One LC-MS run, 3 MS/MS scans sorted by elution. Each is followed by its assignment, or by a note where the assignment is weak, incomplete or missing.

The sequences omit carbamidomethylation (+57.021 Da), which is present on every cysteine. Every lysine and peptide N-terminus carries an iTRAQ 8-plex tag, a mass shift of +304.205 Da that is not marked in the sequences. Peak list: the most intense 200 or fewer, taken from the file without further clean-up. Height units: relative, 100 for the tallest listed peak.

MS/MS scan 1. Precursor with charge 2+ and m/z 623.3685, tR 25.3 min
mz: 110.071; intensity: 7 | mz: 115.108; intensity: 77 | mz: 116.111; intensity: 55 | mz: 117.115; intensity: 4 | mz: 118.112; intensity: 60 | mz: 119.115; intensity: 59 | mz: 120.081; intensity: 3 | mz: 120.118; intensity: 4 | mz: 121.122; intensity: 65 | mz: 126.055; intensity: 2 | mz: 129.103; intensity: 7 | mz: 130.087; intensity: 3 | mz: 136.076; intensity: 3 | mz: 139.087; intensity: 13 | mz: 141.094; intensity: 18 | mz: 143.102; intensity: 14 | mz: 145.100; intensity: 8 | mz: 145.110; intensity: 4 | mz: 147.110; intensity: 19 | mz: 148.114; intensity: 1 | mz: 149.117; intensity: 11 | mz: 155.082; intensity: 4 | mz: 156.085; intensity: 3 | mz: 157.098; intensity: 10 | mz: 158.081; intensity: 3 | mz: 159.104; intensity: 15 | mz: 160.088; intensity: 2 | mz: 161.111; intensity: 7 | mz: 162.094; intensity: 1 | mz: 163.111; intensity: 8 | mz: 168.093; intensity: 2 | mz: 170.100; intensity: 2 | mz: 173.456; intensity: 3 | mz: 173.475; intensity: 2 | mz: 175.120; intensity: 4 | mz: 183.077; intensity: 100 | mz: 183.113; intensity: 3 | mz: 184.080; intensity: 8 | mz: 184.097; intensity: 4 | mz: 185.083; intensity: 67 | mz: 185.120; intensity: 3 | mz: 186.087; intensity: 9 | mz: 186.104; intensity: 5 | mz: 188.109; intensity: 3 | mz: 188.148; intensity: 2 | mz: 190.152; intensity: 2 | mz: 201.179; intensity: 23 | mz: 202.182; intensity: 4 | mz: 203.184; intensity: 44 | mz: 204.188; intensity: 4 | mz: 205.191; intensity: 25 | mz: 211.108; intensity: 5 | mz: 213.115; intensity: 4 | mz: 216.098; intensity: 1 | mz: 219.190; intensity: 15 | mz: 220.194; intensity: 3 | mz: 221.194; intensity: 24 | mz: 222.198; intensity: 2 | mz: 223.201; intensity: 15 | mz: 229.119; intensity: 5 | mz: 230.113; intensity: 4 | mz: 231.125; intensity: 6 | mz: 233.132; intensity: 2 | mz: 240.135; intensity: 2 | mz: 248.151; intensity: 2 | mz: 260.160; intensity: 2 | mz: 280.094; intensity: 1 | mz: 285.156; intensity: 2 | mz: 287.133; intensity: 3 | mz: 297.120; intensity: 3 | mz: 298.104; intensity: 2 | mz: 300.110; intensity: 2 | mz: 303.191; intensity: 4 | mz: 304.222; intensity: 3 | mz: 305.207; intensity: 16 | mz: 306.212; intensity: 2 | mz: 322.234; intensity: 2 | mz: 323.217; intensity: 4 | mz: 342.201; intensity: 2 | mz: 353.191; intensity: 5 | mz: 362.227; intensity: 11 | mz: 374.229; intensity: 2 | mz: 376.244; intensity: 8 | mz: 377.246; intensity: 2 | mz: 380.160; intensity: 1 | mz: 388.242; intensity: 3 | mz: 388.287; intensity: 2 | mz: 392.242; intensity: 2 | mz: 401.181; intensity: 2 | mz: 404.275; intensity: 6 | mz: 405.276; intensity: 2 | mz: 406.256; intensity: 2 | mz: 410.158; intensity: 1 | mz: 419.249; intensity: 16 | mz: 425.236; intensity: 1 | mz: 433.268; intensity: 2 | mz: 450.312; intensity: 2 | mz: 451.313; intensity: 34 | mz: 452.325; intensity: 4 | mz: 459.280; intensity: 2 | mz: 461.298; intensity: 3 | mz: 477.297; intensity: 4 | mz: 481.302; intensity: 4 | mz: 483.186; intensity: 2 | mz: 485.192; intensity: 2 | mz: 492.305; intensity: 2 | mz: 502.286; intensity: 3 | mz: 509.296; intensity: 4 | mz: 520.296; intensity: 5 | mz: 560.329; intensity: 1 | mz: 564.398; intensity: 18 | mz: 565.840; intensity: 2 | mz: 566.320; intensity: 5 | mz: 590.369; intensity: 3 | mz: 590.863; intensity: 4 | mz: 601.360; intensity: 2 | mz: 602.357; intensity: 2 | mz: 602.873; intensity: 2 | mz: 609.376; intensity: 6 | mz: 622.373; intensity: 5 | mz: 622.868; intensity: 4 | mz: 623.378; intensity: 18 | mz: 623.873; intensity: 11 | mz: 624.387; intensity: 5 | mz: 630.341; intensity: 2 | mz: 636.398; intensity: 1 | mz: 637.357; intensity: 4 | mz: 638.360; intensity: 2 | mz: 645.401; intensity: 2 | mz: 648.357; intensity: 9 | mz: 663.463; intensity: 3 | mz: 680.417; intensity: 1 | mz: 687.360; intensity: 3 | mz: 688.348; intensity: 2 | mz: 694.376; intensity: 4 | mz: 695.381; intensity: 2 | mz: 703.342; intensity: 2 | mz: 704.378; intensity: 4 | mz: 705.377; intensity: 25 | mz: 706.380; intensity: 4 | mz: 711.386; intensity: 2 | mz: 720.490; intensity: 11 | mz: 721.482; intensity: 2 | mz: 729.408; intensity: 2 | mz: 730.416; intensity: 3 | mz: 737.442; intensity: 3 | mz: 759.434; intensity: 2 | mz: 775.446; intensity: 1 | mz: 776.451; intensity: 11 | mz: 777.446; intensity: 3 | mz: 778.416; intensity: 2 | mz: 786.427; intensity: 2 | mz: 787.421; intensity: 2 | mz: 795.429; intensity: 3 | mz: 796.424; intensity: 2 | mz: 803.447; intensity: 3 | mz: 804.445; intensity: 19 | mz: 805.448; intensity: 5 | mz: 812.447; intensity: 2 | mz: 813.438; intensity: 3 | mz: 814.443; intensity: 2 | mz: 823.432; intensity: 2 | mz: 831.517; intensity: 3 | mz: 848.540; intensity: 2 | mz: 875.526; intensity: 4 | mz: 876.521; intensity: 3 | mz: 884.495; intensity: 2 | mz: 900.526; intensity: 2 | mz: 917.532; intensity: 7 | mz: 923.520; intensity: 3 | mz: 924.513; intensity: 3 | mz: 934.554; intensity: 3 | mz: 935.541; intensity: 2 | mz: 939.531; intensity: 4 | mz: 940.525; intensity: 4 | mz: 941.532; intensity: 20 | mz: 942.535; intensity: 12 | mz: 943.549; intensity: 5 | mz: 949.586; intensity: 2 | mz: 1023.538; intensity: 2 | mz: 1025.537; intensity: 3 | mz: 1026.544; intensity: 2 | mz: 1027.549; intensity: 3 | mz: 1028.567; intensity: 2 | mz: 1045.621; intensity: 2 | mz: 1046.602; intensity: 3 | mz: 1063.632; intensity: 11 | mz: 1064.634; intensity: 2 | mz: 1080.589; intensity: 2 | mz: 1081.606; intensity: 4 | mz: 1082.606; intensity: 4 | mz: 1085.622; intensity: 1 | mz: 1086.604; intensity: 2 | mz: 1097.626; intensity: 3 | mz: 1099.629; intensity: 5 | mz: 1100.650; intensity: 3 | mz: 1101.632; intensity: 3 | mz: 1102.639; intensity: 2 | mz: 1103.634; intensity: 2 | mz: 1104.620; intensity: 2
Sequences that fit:
1) GFAGGTK | low, 45%
Ion assignments: 115.108 reporter ion; 116.111 reporter ion; 117.115 reporter ion; 118.112 reporter ion; 119.115 reporter ion; 120.118 reporter ion; 121.122 reporter ion; 305.207 tag ion; 306.212 tag ion+i; 362.227 b1; 451.313 y1; 481.302 a2; 509.296 b2; 609.376 y3; 637.357 b4; 638.360 b4+i; 694.376 b5; 695.381 b5+i; 737.442 y5; 795.429 b6; 884.495 y6

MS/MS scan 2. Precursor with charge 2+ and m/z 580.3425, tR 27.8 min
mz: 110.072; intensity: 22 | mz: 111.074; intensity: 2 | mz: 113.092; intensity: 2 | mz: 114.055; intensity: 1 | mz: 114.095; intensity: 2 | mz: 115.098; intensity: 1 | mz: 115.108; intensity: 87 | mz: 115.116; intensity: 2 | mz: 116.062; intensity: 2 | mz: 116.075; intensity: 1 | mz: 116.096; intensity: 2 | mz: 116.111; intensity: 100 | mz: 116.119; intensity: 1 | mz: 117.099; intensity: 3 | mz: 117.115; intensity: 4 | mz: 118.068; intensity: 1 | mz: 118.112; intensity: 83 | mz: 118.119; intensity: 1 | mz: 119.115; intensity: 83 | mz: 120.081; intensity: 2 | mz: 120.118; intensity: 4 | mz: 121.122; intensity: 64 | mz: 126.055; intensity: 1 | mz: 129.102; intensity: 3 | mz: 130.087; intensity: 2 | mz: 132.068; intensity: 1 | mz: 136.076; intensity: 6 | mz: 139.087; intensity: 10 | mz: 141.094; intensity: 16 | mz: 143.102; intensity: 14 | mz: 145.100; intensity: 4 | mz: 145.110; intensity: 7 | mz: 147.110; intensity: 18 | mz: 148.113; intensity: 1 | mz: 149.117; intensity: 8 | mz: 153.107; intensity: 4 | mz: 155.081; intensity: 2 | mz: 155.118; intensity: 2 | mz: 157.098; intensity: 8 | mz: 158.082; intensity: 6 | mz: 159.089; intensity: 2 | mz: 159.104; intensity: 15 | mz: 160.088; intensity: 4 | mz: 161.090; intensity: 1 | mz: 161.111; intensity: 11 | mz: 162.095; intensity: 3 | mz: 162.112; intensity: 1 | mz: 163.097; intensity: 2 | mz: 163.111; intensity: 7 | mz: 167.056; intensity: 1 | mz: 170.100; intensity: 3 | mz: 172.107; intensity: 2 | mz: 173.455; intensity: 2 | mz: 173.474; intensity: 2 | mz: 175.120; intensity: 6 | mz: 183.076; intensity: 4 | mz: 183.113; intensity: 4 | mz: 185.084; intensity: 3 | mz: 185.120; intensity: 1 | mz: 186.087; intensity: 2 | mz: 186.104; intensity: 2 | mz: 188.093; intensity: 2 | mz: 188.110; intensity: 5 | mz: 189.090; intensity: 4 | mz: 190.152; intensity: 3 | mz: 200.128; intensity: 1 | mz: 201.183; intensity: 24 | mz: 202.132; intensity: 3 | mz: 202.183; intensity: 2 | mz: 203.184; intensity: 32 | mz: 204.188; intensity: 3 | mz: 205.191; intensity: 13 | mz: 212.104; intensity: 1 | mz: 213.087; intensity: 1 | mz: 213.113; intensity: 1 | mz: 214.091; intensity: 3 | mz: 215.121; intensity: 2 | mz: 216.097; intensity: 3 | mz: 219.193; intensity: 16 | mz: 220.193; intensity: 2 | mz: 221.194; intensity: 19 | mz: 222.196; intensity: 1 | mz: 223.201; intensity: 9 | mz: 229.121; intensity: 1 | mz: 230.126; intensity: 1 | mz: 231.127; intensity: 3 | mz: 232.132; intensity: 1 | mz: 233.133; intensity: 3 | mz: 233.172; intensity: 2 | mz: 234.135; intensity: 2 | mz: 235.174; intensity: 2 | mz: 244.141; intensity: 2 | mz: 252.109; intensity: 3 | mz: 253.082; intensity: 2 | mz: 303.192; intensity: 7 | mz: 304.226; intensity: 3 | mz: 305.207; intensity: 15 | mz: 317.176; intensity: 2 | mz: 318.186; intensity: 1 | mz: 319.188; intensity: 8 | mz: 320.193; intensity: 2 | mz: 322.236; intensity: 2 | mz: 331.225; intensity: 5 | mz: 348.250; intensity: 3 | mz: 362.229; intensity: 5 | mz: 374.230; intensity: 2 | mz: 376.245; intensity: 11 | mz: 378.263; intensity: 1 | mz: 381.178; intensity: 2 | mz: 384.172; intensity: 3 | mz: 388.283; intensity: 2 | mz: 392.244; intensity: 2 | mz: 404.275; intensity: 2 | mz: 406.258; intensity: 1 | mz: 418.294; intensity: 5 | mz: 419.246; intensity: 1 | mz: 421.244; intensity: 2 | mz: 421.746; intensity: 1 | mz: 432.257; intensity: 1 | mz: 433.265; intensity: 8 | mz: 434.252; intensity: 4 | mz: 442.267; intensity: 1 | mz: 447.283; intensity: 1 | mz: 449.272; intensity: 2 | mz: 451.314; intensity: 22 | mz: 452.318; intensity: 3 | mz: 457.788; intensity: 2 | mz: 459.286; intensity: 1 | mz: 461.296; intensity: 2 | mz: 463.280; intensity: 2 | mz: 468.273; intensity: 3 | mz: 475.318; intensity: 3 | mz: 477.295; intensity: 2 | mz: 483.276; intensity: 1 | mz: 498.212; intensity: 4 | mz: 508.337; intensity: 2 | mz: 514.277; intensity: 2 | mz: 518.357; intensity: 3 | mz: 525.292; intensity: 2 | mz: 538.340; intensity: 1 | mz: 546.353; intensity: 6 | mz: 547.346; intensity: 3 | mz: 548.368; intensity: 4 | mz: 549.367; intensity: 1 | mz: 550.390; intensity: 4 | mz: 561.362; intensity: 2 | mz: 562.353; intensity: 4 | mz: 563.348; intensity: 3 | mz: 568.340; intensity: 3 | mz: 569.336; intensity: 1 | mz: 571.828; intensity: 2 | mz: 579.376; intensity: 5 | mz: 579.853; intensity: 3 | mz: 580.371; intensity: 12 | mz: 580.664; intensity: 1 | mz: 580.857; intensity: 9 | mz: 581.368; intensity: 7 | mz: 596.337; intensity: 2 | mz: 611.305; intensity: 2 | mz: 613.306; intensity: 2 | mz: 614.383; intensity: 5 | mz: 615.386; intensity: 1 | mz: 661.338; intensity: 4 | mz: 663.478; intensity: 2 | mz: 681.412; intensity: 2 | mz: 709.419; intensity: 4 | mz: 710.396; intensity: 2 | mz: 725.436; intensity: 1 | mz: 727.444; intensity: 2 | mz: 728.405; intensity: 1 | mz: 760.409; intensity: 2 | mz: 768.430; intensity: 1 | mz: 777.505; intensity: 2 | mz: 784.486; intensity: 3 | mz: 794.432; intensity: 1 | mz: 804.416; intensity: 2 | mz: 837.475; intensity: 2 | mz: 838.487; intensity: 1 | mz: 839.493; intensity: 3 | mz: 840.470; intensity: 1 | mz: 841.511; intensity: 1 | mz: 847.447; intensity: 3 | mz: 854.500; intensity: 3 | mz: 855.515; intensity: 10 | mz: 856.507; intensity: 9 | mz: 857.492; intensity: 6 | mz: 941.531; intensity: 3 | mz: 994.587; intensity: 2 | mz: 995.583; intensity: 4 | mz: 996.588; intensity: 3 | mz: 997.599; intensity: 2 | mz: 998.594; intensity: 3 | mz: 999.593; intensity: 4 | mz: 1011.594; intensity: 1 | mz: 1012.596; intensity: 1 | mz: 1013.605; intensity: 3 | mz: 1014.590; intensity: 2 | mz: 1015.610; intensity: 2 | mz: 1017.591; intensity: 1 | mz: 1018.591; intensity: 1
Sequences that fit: no confident match

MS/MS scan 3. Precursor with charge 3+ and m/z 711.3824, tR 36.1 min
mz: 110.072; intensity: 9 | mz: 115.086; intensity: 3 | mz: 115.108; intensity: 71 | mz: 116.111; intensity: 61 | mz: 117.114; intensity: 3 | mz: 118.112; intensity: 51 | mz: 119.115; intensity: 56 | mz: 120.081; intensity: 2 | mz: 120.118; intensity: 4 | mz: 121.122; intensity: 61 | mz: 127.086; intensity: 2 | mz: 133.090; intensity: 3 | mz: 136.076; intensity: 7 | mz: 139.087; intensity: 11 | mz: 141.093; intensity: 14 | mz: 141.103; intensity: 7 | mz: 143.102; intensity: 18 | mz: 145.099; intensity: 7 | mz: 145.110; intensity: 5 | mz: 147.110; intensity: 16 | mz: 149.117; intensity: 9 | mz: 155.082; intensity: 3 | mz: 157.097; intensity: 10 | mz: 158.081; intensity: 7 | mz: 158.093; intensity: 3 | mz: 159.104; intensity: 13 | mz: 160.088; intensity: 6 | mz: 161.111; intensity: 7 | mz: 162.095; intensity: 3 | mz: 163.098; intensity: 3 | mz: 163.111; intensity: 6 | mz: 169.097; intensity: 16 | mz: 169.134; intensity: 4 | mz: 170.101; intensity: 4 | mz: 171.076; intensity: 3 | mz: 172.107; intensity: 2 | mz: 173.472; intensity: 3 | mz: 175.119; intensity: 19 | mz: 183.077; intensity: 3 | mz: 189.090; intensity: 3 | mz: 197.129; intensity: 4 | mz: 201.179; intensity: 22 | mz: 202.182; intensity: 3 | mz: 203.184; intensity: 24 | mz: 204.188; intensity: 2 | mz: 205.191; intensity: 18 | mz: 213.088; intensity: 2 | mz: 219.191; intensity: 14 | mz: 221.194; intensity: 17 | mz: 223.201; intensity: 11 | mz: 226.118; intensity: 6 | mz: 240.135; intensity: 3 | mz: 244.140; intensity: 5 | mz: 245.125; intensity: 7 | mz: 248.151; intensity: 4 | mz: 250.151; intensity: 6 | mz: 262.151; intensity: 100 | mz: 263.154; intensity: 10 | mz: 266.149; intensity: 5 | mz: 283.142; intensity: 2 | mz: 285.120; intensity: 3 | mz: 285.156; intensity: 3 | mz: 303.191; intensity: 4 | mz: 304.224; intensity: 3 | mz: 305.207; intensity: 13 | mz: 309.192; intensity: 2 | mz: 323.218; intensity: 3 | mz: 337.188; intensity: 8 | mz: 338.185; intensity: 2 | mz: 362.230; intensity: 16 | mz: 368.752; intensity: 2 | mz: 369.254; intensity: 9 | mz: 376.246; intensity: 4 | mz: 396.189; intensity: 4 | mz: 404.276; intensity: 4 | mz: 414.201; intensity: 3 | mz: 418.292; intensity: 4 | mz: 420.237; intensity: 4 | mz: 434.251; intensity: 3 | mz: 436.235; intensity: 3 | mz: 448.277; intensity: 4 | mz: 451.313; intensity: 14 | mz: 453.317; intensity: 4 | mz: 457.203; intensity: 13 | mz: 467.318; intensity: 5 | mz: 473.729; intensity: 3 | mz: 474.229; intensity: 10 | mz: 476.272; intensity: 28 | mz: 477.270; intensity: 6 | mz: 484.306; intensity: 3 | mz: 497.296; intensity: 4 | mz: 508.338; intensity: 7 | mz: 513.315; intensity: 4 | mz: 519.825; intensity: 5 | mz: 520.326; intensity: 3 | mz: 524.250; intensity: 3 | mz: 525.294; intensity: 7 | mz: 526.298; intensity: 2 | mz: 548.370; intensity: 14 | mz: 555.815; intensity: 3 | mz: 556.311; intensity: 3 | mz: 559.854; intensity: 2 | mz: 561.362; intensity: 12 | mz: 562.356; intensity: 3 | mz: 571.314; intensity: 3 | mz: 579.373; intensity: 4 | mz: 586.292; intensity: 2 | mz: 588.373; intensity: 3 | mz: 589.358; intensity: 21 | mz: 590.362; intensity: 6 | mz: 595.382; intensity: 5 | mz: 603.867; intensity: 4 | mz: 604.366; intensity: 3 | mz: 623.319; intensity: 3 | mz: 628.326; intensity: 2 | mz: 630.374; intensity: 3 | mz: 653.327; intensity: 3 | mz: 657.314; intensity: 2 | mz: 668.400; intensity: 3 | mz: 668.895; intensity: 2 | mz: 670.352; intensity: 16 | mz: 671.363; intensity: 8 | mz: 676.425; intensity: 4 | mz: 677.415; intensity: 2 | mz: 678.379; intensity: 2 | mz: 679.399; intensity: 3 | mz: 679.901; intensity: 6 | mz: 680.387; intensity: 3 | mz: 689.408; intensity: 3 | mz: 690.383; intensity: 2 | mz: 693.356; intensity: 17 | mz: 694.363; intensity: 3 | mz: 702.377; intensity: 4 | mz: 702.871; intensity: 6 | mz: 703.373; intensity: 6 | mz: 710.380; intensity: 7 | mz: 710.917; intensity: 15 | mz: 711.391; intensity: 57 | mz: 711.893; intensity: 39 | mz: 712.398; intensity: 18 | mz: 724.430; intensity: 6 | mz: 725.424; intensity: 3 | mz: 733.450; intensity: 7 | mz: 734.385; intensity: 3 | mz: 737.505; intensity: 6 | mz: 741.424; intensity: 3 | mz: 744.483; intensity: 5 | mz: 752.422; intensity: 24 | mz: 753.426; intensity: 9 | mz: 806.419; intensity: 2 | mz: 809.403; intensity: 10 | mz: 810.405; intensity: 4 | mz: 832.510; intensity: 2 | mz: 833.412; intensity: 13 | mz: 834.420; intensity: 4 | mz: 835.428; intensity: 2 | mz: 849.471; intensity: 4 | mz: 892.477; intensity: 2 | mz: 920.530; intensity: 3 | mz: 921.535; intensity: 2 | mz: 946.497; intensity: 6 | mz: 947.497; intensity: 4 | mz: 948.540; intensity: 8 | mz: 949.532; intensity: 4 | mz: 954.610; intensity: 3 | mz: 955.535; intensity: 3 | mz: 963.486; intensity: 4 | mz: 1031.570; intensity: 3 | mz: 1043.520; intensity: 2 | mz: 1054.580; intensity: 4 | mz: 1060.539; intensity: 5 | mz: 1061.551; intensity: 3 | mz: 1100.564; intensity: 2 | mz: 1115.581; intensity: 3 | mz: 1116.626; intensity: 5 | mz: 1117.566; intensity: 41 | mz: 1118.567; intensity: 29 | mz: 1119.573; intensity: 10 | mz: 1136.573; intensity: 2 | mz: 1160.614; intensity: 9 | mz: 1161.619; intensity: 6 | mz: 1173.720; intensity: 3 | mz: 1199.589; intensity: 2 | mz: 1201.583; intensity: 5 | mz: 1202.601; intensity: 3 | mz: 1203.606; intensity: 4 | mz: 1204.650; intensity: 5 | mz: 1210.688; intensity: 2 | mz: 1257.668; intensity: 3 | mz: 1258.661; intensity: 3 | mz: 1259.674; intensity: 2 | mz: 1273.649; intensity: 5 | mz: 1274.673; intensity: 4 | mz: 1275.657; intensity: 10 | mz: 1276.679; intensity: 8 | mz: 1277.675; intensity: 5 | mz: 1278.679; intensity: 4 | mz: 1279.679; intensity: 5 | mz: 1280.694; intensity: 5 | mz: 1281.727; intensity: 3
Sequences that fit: not identified

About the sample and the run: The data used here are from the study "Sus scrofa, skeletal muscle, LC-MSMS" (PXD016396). Species: Sus scrofa domesticus. Experimental condition: run type: fraction series; strain: Duroc x Landrace x Large White crossbred; material: longissimus dorsi skeletal muscle; multiplexed diets: control (1.31% lysine), lysine deficiency (0.83% lysine), lysine rescue, pooled reference; fraction: 14. The protein sample was treated with trypsin for digestion. The mass spectrometer used was Orbitrap Fusion, with HCD as the fragmentation method.